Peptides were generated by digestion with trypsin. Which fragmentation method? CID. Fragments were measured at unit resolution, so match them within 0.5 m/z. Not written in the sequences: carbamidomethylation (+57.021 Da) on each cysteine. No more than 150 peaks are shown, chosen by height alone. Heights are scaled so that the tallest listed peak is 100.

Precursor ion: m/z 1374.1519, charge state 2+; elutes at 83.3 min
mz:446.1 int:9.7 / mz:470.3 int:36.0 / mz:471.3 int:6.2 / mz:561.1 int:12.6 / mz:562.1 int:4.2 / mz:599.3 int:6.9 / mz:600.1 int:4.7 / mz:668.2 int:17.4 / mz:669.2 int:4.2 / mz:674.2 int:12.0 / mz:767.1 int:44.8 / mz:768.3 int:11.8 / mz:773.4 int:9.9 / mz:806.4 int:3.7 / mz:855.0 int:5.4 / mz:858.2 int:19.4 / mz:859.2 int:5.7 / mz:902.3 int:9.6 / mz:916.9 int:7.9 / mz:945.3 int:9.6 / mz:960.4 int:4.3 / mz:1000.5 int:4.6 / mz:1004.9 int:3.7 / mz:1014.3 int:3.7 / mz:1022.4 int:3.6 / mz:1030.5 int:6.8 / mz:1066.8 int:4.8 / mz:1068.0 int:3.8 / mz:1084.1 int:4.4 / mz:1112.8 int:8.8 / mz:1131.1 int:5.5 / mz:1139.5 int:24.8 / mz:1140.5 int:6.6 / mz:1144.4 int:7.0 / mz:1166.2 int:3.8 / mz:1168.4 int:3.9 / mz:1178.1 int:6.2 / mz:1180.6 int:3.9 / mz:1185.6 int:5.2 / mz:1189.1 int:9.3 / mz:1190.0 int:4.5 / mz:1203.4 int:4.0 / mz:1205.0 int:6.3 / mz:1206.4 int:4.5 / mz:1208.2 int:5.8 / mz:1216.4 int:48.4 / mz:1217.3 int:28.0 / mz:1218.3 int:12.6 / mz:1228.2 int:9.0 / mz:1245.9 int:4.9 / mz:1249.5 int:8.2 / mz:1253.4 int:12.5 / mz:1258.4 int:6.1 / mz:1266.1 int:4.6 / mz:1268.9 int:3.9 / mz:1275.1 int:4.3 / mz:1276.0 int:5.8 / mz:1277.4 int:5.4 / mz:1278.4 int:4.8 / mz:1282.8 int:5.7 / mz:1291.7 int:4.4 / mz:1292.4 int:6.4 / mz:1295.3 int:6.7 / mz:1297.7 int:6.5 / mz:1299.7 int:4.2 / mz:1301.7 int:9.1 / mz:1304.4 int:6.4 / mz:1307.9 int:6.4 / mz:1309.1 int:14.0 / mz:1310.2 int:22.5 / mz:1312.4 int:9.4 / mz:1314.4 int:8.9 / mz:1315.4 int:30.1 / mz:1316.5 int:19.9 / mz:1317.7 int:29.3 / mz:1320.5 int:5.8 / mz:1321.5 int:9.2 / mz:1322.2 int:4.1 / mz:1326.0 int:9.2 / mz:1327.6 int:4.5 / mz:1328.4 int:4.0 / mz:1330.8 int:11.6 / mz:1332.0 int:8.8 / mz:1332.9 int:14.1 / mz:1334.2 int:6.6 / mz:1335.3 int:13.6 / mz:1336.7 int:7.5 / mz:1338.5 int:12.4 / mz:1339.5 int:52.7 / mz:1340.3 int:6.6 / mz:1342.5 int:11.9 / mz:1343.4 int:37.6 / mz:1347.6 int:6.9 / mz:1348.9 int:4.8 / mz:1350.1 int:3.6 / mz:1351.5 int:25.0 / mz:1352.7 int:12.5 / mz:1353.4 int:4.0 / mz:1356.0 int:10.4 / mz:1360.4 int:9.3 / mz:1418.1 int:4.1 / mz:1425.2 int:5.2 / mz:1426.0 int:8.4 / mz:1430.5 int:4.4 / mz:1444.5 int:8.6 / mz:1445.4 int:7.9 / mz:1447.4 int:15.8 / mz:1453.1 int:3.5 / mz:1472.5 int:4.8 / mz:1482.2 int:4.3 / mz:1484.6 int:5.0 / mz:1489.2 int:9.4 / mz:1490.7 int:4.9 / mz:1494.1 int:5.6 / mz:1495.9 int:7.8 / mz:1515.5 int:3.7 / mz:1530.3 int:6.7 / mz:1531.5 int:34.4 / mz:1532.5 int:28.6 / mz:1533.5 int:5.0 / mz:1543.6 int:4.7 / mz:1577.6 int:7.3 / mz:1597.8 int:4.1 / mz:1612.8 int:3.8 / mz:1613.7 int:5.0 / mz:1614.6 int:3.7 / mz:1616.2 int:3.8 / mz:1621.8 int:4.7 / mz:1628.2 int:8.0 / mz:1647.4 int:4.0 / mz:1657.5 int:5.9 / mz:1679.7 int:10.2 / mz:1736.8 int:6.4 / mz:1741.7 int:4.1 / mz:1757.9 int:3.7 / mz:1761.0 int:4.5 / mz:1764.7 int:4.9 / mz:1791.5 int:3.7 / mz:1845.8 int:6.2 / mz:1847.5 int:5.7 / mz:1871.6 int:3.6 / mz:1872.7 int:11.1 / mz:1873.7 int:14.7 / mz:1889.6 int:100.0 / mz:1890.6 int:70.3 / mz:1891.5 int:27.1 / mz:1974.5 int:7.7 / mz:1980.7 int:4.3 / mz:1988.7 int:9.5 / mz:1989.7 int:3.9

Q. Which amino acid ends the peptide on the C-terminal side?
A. It is arginine (R).

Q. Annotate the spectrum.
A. {"446.1": "y4", "470.3": "b4", "471.3": "b4 isotope", "561.1": "y5", "562.1": "y5 isotope", "674.2": "y6", "773.4": "y7", "858.2": "b7", "859.2": "b7 isotope", "902.3": "y8", "945.3": "y17^2+", "1030.5": "y9", "1139.5": "y20^2+", "1144.4": "y10", "1189.1": "y21^2+", "1216.4": "b10", "1217.3": "b10 isotope", "1258.4": "y11", "1315.4": "y12", "1316.5": "y12 isotope", "1444.5": "y13", "1445.4": "y13 isotope", "1472.5": "b13-17", "1531.5": "y14", "1532.5": "y14 isotope", "1872.7": "y17-17", "1873.7": "y17-17 isotope", "1889.6": "y17", "1890.6": "y17 isotope", "1988.7": "y18", "1989.7": "y18 isotope"}

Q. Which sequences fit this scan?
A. [Acetyl]-SQLVECVPNFSEGNNQEVIDAISR (99%)

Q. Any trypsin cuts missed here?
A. No missed cleavages.